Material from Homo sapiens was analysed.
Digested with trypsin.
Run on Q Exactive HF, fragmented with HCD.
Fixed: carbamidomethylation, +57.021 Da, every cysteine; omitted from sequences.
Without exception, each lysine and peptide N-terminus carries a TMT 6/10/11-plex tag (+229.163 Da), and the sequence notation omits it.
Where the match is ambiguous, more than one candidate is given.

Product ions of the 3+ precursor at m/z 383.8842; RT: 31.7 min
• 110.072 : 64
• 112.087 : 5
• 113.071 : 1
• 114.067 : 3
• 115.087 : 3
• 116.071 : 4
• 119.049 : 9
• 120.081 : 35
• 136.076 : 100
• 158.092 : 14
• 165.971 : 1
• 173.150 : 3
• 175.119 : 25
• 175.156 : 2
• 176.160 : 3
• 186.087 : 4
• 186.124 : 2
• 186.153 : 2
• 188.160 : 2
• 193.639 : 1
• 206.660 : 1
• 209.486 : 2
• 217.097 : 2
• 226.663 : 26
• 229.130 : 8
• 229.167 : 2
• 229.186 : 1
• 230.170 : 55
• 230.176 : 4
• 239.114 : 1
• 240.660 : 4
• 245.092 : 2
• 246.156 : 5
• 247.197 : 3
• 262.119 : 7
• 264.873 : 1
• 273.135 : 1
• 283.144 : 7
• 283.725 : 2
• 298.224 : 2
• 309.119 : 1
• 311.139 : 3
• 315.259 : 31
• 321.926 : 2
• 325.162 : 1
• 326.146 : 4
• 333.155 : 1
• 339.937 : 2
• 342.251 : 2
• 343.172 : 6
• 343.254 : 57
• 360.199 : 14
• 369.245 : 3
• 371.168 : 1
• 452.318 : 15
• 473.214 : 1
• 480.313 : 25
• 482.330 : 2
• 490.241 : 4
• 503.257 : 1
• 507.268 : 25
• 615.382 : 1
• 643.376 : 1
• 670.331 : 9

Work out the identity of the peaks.
175.119: y1
246.156: y2
360.199: y3
507.268: y4
670.331: y5
343.254: b1
480.313: b2
240.660: b2^2+
643.376: b3
158.092: y1-17
229.130: y2-17
343.172: y3-17
490.241: y4-17
315.259: a1
452.318: a2
615.382: a3
186.087: internal-NA
262.119: internal-FN
283.144: internal-YF-28
311.139: internal-YF
333.155: internal-FNA
110.072: imm. H
112.087: imm. R-17
120.081: imm. F
136.076: imm. Y
230.170: cleaved tag

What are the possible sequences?
LHYFNAR
Confidence: 99%

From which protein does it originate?
Glutathione S-transferase A1 (GSTA1, P08263), residues 7 to 13.

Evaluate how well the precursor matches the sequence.
m/z (calc) = 383.8837; error = +1.2 ppm.

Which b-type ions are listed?
b1, b2 and b3.